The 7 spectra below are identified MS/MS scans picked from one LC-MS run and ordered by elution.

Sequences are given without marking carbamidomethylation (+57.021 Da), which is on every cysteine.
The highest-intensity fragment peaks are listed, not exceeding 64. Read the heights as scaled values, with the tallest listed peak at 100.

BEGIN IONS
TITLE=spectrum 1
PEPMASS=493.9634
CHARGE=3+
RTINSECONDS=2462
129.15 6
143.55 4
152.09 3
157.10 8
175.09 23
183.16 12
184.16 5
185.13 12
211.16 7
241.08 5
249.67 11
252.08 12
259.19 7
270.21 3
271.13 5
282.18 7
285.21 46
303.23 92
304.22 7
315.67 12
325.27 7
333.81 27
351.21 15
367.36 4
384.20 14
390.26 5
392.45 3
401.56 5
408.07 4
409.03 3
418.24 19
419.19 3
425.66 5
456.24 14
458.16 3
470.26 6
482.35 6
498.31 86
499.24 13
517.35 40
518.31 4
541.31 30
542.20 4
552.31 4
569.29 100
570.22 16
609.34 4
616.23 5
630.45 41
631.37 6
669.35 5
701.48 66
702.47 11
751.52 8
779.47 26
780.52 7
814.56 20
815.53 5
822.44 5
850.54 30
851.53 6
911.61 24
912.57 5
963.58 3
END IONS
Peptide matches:
- RLNNAPLAIVDKR | secure, 99%
Molecular formula: C64H114N22O18
Order taken from the database: R1-L2
Fragment matches:
a1 129.15
y1-18 157.10
y1 175.09
b4^2 249.67
y4^2 259.19
b2 270.21
y2-18 or b5^2 285.21
y2 303.23
y5^2 315.67
b6^2 333.81
y6^2 351.21
b3 384.20
b7^2 390.26
y3 418.24
y3 iso1 419.19
y8^2 456.24
b9^2 482.35
b4 498.31
b4 iso1 499.24
y4 517.35
y4 iso1 518.31
a5 541.31
b5-17 552.31
b5 569.29
b5 iso1 570.22
y5 630.45
y5 iso1 631.37
y6 701.48
y6 iso1 702.47
a7 751.52
b7 779.47
b7 iso1 780.52
y7 814.56
y7 iso1 815.53
b8 850.54
b8 iso1 851.53
y8 911.61
y8 iso1 912.57
b9 963.58

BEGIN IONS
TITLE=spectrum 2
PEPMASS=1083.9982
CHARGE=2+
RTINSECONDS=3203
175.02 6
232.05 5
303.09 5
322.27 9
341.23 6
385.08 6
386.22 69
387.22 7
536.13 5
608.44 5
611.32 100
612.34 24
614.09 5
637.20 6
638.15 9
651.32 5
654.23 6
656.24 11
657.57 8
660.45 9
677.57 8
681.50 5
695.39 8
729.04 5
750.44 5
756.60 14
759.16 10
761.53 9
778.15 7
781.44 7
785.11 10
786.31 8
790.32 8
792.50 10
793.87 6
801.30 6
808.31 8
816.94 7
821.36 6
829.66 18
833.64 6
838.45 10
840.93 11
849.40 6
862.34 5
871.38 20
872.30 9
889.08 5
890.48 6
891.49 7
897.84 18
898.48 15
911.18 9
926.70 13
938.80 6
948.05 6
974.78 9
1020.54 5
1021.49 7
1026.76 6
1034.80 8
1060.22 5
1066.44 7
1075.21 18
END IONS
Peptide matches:
- GSGGGGPGEGPGGSGGGFGGLPGAPGGR | probable, 90%
Molecular formula: C89H135N31O33
Order taken from the database: G1-G5, P7-E9, G10-F18, G20-L21, P22-A24, P25-G26
Fragment matches:
y1 175.02
y2 232.05
y4 386.22
y4 iso1 387.22
y7 611.32
y7 iso1 612.34
b9-18 638.15
b9 656.24
b10-18 695.39
y19^2 756.60
y9 781.44
b11-18 792.50
y10 838.45
y22^2 897.84
y23^2 926.70
p-18^2 1075.21

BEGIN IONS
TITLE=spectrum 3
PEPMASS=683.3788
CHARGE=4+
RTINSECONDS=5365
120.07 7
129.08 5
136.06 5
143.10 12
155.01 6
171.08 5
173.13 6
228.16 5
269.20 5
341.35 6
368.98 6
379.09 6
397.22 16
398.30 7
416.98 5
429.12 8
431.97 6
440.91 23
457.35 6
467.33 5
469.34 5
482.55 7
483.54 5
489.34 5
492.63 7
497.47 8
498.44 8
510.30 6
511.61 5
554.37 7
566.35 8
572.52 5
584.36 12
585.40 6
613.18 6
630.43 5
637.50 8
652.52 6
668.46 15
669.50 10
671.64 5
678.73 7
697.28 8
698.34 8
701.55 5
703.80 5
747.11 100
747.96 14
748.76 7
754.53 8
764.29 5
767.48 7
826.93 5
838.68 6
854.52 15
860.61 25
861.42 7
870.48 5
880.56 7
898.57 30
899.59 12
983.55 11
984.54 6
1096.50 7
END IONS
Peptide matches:
- LRAGVSIGSGIGGLPGIEIESVNLHER | secure, 99%
Molecular formula: C118H200N36O38
Order taken from the database: L1-A3, G4-V5, I7-G8, S9-G10, G12-L14, P15-G16, I17-I19, V22-N23, L24-R27
Fragment matches:
b3 341.35
b10-18^2 440.91
b5 497.47
y4 554.37
b6-18 566.35
b6 584.36
b6 iso1 585.40
y5 or b15^2 668.46
b16^2 697.28
y13^2 747.11
b8 754.53
y6 767.48
y7 854.52
y16^2 860.61
b10-18 880.56
b10 898.57
b10 iso1 899.59
y8 983.55
y8 iso1 984.54

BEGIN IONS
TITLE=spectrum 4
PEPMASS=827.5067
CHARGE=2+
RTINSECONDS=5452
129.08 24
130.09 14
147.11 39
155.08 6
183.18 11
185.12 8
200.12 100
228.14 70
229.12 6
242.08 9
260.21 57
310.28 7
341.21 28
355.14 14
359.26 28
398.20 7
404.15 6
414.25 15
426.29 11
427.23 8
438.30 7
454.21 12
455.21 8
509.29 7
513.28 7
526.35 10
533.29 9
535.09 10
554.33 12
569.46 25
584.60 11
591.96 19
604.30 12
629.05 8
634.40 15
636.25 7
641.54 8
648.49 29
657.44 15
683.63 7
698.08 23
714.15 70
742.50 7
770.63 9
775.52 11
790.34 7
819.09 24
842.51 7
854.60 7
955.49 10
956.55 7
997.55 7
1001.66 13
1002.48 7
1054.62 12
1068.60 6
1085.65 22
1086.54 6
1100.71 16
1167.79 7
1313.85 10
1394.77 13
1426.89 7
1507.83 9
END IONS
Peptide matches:
- NILGGVVFREPIVIK | secure, 99%
Molecular formula: C78H132N20O19
Order taken from the database: G5-V6, P11-I12
Fragment matches:
y1-18 129.08
y1 147.11
a2 200.12
b2 228.14
y2 260.21
b3 341.21
y3 359.26
b4 398.20
b5-17 438.30
a6 526.35
b6 554.33
y5 569.46
y11^2 629.05
b7-17 636.25
b12^2 or y12-18^2 648.49
y12^2 657.44
b13^2 698.08
y13^2 714.15
y14^2 770.63
y7 854.60
b9 956.55
y8 1001.66
y8 iso1 1002.48
b10-17 1068.60
b10 1085.65
b10 iso1 1086.54
y9 1100.71
y12 1313.85
b13 1394.77
y13 1426.89
b14 1507.83

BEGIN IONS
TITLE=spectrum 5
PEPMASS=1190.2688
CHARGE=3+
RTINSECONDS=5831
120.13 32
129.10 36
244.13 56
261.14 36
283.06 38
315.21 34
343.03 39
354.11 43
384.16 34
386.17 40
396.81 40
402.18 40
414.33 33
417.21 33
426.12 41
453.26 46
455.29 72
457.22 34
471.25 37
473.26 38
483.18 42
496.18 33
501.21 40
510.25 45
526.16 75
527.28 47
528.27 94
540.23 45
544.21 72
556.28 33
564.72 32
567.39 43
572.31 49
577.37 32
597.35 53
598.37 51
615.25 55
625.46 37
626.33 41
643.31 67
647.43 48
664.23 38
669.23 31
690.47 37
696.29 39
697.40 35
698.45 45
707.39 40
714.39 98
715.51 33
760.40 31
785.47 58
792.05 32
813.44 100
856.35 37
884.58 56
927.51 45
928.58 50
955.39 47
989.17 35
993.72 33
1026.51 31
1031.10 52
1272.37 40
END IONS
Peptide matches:
- WGVSAAAAVAAAPAAGGAAAPAAEEKTEFDVILTGDGGK | probable, 90%
Molecular formula: C157H246N42O53
Order taken from the database: W1-G2, V3-A5, P13-A18, P21-V31, L33-D36, G37-K39
Fragment matches:
imm F 120.13
y1-18 129.10
b2 244.13
y3 261.14
a3 315.21
b5 501.21
b6 572.31
b7 643.31
y7 647.43
y21^3 707.39
b8 714.39
b8 iso1 715.51
y8 760.40
b9 813.44
b10 884.58
y19^2 989.17
b12 1026.51
y27^2 1272.37

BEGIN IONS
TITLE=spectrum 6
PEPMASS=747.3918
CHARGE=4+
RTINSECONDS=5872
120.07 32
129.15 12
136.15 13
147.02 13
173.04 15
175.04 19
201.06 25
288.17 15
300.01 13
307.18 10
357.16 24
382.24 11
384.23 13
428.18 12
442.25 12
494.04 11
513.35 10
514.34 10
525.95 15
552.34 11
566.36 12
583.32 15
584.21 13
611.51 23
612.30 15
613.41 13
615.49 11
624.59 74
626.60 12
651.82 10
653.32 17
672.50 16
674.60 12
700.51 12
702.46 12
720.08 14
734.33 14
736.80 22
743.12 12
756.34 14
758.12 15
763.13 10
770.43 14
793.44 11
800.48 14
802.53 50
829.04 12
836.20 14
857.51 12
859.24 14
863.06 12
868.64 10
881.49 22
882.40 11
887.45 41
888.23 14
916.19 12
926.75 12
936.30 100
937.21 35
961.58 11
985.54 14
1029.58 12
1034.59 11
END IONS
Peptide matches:
- AEIKIAETEMPGLMALRDEFGAQQPLK | secure, 99%
Molecular formula: C131H216N34O41S2
Order taken from the database: A1-E2, I3-K4, I5-M10, A15-Q24, P25-L26
Fragment matches:
imm F 120.07
y1 147.02
a2 173.04
b2 201.06
y3 357.16
b4 442.25
y17^3 624.59
y13^2 736.80
p-18^4 743.12
b14^2 758.12
b15^2 or y14-18^2 793.44
y14^2 802.53
y15^2 859.24
y16^2 887.45
y17^2 936.30
b9 or b18^2 985.54

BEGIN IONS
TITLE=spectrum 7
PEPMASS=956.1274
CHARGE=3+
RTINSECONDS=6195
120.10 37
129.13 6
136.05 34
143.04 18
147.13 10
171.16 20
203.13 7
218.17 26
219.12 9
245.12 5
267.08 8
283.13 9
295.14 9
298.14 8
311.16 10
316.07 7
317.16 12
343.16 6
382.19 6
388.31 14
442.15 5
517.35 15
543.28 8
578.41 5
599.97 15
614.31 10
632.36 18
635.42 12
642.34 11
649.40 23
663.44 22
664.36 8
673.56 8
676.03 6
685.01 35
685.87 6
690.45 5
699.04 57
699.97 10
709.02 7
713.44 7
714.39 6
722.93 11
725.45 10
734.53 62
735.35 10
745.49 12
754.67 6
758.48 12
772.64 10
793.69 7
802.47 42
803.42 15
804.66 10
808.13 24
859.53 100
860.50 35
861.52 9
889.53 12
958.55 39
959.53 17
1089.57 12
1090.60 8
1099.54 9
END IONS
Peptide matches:
- AVVDGEYDHLPEAAFYMVGGIDEAVAK | secure, 99%
Molecular formula: C129H192N30O42S
Order taken from the database: A1-V2, V3-G5, E6-D8, H9-L10, P11-E12
Fragment matches:
imm F 120.10
y1-18 129.13
imm Y 136.05
y1 147.13
b2 171.16
y2 218.17
y3 317.16
y4 388.31
b5 442.15
y5 517.35
a6 543.28
y6-18 614.31
y6 632.36
b12^2 663.44
y19^3 673.56
b13^2 699.04
b14-18^2 725.45
b14^2 734.53
y7 745.49
y8 802.47
y8 iso1 803.42
b15^2 808.13
y9 859.53
y9 iso1 860.50
b16^2 889.53
y10 958.55
y10 iso1 959.53
y11 1089.57
y11 iso1 1090.60
b10 1099.54

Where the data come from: The study's record names Rhizobium sp. Leaf68 and Sphingomonas sp. Leaf257. The proteins had been digested by trypsin. How were the spectra acquired? On Orbitrap Fusion, using HCD. Fragment masses are of low resolution, good to about 0.5 m/z.